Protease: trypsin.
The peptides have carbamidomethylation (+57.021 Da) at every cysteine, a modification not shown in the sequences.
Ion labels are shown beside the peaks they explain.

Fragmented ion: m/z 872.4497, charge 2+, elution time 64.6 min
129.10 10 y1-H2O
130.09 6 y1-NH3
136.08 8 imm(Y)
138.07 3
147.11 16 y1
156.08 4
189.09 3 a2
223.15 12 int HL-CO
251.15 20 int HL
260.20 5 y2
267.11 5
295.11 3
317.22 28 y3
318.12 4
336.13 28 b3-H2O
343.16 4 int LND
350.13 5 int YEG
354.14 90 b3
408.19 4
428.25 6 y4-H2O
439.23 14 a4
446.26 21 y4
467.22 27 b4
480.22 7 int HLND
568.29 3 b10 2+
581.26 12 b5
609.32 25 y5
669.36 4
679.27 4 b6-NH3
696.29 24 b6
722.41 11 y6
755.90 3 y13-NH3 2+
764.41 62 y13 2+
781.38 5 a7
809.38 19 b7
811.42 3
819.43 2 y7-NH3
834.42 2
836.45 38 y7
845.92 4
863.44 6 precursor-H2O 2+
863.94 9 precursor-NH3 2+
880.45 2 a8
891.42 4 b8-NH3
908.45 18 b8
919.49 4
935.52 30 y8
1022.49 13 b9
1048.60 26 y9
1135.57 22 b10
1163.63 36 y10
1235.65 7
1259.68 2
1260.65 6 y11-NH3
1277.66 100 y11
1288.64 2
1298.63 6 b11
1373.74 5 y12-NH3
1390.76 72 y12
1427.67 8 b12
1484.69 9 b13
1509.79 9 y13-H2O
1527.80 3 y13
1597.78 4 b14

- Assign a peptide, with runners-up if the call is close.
  1. SEHLNDLVNLYEGLK	high, 99%